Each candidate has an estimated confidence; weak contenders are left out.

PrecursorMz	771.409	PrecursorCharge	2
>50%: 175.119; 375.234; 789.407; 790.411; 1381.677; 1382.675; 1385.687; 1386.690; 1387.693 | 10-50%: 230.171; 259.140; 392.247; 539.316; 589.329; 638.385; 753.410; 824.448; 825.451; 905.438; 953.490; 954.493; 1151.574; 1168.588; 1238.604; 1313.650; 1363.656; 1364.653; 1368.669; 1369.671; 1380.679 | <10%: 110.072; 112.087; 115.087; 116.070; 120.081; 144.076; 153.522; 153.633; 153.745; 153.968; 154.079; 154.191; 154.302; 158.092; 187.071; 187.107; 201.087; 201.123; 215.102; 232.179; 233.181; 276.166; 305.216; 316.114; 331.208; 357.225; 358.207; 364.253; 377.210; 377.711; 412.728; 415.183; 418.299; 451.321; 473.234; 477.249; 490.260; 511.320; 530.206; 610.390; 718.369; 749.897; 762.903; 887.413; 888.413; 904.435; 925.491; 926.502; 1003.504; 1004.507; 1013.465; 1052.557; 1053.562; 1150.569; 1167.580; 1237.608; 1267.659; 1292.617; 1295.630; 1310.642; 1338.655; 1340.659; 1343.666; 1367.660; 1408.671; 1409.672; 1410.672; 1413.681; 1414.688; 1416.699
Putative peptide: [TMTpro]-SFVDAEVDVTR
Assignment confidence: very strong
PTMs: a TMTpro tag on the N-terminus; Monoisotopic mass: 1540.8058 Da; Backbone bonds with an ion: 10 of 10; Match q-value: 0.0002; Protein match: Parafibromin (CDC73, Q6P1J9); Residues: 212-222; Taxon: Homo sapiens; Order not fixed by the main ion series: none
Peaks accounted for:
mz,ion
112.087,R-17 immonium
120.081,F immonium
158.092,y1-17
175.119,y1
259.140,y2-17
276.166,y2
305.216,cleaved tag
316.114,int. DAE
357.225,y3-18
358.207,y3-17
364.253,a1
375.234,y3
392.247,b1
415.183,int. VDAE
473.234,y4-17
490.260,y4
511.320,a2
539.316,b2
589.329,y5
610.390,a3
638.385,b3
718.369,y6
753.410,b4
762.903,p-17^2+
789.407,y7
824.448,b5
887.413,y8-17
888.413,y8-17 isotope
904.435,y8
925.491,a6
953.490,b6
1003.504,y9
1052.557,b7
1150.569,y10
1167.580,b8

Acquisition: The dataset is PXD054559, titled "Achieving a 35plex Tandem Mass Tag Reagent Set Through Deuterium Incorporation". The sample was taken from Homo sapiens. The sample: material: cells. The peptides result from digestion with trypsin. For these spectra the fragmentation method was HCD.